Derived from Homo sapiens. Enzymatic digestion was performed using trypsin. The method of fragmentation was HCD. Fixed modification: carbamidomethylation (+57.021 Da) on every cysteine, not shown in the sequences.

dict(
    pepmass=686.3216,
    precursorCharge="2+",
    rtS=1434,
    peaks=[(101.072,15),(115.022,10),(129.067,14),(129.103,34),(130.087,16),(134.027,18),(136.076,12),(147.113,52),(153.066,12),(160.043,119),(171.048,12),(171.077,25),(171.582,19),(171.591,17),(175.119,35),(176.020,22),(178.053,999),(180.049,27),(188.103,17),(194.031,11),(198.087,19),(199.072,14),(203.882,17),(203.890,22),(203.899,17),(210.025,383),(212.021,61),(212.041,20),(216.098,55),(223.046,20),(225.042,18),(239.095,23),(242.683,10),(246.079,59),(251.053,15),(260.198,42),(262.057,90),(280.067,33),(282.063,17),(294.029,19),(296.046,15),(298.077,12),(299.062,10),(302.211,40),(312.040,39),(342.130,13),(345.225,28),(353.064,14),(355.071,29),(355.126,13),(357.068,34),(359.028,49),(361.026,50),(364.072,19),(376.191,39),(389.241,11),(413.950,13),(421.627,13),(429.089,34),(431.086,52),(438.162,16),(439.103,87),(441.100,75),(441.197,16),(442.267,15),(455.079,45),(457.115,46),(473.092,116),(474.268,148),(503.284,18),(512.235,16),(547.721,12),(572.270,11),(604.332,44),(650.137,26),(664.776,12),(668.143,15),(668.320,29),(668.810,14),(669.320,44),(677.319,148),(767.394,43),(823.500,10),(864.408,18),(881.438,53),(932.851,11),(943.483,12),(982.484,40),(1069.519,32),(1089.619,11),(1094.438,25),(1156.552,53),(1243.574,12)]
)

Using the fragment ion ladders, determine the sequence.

Precursor (2+) at m/z 686.3216: neutral mass 1370.629 Da.

y-ion ladder, read starting at the C-terminus, from H2O plus a proton (19.018):
y1 147.113: +128.095 = K
y2 260.198: +113.085 = L/I
y3 389.241: +129.043 = E
y4 503.284: +114.043 = N
y5 604.332: +101.048 = T
y6 767.394: +163.062 = Y
y7 881.438: +114.044 = N
y8 982.484: +101.046 = T
y9 1069.519: +87.035 = S
y10 1156.552: +87.033 = S
y11 1243.574: +87.022 = S
Delta mass, final y ion to intact peptide (MH+): 128.06 = Q

Assigned peptide QSSSTNYTNELK, theoretical mass 1370.631 Da. Telling L from I takes more than these masses.

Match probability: 99%
Assigned peaks:
677.32 precursor-H2O++
216.10 b2
1156.55 y10
881.44 y7
147.11 y1
604.33 y5
767.39 y6
260.20 y2
982.48 y8
129.10 y1-H2O
1069.52 y9
1094.44 b10-H2O
198.09 b2-H2O
503.28 y4
864.41 y7-NH3
188.10 a2
130.09 y1-NH3
101.07 a1
199.07 b2-NH3
1243.57 y11
136.08 imm Y
389.24 y3